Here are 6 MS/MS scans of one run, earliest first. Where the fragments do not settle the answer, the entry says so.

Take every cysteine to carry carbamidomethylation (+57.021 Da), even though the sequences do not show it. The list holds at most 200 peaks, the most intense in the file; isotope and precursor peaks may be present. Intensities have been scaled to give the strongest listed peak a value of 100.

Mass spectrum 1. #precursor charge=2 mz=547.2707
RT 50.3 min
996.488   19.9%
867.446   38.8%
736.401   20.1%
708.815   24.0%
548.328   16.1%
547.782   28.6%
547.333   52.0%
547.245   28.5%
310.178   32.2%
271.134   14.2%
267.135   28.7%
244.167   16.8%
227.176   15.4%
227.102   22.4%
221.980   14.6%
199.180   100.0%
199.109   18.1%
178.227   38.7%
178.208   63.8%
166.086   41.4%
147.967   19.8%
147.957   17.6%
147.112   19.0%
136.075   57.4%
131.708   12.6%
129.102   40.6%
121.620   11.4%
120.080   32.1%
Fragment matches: none
Peptide: unknown

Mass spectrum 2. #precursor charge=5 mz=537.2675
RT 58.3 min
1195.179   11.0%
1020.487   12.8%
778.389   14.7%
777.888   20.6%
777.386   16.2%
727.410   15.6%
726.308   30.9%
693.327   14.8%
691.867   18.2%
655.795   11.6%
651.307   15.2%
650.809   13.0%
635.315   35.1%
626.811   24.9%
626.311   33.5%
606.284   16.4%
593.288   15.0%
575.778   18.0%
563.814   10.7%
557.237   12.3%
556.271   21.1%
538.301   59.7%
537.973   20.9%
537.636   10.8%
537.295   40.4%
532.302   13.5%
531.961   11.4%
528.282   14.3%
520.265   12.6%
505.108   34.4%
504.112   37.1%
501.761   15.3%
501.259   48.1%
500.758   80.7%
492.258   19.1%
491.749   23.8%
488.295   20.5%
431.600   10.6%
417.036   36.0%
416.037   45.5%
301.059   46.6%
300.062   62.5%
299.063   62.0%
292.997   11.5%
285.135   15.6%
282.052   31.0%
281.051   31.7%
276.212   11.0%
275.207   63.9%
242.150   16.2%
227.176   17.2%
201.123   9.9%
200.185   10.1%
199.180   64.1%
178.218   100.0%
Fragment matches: none
Peptide: none found

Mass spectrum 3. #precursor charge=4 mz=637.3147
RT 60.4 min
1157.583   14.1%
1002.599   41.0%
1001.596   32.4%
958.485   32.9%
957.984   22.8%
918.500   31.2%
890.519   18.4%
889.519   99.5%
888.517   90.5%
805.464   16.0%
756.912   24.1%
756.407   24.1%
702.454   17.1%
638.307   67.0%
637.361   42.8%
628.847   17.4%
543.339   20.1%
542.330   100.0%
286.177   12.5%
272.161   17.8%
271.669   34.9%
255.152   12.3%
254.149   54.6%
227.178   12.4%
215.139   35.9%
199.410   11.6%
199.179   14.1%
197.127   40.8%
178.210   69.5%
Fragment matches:
y5	542.330
a2	215.139
y5(2+)	271.669
y15(2+)+i	958.485
y15(2+)	957.984
Peptide: EISSSQWEK(+114.04)LQKDDTDPGQLK - 40%; alternatively EISSSQWEKLQK(+114.04)DDTDPGQLK - 20%; alternatively other - 40%
The site of the modification is ambiguous.

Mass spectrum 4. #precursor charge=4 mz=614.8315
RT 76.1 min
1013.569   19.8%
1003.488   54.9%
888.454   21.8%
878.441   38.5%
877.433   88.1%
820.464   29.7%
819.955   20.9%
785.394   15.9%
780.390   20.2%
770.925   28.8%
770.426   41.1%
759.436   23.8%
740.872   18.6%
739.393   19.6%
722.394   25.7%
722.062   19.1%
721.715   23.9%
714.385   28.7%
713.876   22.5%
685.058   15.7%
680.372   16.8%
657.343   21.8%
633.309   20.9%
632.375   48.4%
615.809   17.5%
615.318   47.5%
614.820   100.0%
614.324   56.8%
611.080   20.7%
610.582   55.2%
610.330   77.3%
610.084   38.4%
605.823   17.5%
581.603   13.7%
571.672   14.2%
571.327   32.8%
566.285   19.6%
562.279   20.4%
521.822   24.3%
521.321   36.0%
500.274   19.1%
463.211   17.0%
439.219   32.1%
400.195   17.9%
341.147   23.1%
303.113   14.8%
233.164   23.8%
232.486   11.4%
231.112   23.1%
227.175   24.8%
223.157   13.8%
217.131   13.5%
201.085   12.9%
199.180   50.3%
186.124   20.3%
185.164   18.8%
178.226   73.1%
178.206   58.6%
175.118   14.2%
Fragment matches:
y7	877.433
prec-H2O(4+)	610.330
prec-NH3(4+)	610.582
y7+i	878.441
y7(2+)	439.219
internal PEN	341.147
y12-NH3(2+)	713.876
y5	633.309
y4	562.279
y6	780.390
b8	1013.569
internal KEEI	500.274
y3	463.211
y1	175.118
Peptide: AKEEITK(+114.04)VPENLLPFAVQCR - 60%; alternatively AK(+114.04)EEITKVPENLLPFAVQCR - 30%
The site of the modification is ambiguous.

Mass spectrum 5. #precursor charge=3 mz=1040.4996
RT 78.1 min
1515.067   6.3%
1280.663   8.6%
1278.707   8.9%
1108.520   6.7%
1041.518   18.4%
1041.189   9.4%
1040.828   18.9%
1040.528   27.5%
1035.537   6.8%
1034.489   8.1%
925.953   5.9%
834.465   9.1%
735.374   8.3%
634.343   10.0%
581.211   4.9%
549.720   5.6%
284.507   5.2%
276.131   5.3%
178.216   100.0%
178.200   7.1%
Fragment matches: none
Peptide: none found

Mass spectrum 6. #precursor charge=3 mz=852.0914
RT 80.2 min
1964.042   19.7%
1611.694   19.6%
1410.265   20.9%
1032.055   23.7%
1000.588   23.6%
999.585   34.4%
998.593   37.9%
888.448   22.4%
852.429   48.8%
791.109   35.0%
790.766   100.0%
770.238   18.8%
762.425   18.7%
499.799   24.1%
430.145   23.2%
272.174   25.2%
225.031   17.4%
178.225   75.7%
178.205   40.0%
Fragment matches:
y9	998.593
y9(2+)	499.799
b4	430.145
Peptide: (-17.03)-QCTGVWNQK(+114.04)DELPIEVDLGKK - 60%; alternatively other - 40%

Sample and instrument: The sample material stems from Homo sapiens. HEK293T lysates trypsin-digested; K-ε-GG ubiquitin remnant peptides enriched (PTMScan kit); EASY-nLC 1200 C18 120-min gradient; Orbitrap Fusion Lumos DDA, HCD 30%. Experimental condition: strain: HEK293T; material: cells; genotype: mysterin RING finger mutant (H4014N) overexpression; extract: K-ε-GG ubiquitin remnant peptide enrichment. Cleavage enzyme: trypsin. Acquisition details: instrument Orbitrap Fusion Lumos, fragmentation HCD.